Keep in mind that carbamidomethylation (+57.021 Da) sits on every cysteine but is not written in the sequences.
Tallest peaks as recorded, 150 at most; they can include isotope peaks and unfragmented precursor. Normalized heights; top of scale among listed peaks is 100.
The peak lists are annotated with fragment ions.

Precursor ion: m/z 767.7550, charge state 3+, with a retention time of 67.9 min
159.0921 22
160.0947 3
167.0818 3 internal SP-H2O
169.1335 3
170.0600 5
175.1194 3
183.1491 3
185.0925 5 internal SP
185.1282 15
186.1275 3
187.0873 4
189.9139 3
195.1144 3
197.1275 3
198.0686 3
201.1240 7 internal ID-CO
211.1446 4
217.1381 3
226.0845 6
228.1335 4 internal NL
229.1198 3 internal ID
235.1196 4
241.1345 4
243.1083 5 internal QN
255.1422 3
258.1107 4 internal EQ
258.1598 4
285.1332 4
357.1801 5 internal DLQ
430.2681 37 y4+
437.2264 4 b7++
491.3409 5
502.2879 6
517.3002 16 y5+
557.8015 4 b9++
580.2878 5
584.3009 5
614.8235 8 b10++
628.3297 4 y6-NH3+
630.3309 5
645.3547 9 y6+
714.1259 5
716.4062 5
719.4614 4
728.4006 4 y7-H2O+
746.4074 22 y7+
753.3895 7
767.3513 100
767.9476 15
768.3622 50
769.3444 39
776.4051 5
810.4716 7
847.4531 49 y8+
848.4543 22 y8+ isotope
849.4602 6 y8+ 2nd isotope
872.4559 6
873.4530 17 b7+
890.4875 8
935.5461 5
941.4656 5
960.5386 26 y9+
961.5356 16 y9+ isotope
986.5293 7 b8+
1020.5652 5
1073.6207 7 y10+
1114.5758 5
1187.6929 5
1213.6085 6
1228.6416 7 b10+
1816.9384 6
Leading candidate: KKEQMIDLQNLLTTQSPSVK (prob. 0.99)
PTMs: none | Bond coverage: 10 of 19 | Taxon: Homo sapiens | Order not fixed by the main ion series: K1-D7, P17-K20

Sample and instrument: The biological material was derived from Homo sapiens. Cell lysates digested; peptides fractionated (HLB fractions), phosphopeptides enriched by IMAC (fractions 1, 2-3) or TiO2 (elutions 1, 2); non-enriched peptides also analysed; LC-MS/MS on Q Exactive, duplicate injections. Recorded for this sample: material: cultured colon cancer cells; method: Q Exactive LC-MS/MS. Enzyme: trypsin. Which fragmentation method? HCD.